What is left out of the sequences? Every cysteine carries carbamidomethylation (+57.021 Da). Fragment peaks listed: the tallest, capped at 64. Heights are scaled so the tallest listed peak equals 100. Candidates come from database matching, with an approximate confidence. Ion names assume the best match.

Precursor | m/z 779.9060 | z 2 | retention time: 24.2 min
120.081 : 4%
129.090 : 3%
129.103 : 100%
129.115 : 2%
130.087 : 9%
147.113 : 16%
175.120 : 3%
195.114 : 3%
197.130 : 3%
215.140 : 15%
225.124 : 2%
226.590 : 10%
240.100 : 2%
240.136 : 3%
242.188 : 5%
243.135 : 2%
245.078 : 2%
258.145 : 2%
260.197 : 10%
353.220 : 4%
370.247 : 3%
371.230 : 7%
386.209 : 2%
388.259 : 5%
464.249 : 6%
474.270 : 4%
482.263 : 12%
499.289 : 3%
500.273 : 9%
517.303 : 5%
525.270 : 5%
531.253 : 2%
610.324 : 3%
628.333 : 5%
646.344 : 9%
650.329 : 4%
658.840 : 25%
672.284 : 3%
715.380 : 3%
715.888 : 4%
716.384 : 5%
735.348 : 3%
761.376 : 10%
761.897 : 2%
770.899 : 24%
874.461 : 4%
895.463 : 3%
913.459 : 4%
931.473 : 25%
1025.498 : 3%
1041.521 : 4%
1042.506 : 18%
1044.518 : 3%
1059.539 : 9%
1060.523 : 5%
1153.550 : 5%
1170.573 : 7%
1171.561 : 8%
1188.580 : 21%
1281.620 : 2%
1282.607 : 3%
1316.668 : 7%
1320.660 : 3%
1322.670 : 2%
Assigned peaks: y1 +K at 147.113 | y2 +L at 260.197 | y3 +Q at 388.259 | y4 +E at 517.303 | y5 +E at 646.344 | y6 +D at 761.376 | y7 +L at 874.461 | y8 +G at 931.473 | y9 +Q at 1059.539 | y10 +E at 1188.580 | y11 +K at 1316.668 | y11(2+) at 658.840 | y12(2+) +L at 715.380 | b2 +EL at 243.135 | b3 +K at 371.230 | b4 +E at 500.273 | b5 +Q at 628.333 | b8 +GLD at 913.459 | b9 +E at 1042.506 | b10 +E at 1171.561 | y1-H2O at 129.103 | y1-NH3 at 130.087 | y2-H2O at 242.188 | y3-H2O at 370.247 | y4-H2O at 499.289 | y9-H2O at 1041.521 | y10-H2O at 1170.573 | y11-NH3(2+) at 650.329 | b2-H2O at 225.124 | b3-H2O at 353.220 | b4-H2O at 482.263 | b5-H2O at 610.324 | b8-H2O at 895.463 | b9-NH3 at 1025.498 | b10-H2O at 1153.550 | b11-H2O at 1281.620 | a2 at 215.140 | precursor-H2O(2+) at 770.899 | internal KE-H2O at 240.136 | internal DE at 245.078 | internal KE at 258.145 | y12(2+)+i at 715.888 | y12(2+)+2i at 716.384
Potential peptides: {"ELKEQGLDEEQLK": "99%"}
Mods: none
Calculated mass: 1557.7886 Da
Precursor error: +5.7 ppm
Bond coverage: 12 of 12
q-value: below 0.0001
Precursor neutral mass: 1557.797 Da

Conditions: The sample comes from Arabidopsis thaliana. Thylakoid proteins reduced (TCEP), alkylated (iodoacetamide), trypsin in-solution digest, C18 desalting; nano-LC (Ultimate 3000, PepMap C18) on Orbitrap Exploris 240 with a long acetonitrile gradient; 15N metabolic labelling for turnover. The sample: strain: Col-0; genotype: wild type; treatment: 15N metabolic labelling. enzyme=trypsin. For these measurements the instrument was Orbitrap Exploris 240 and fragmentation was done by HCD.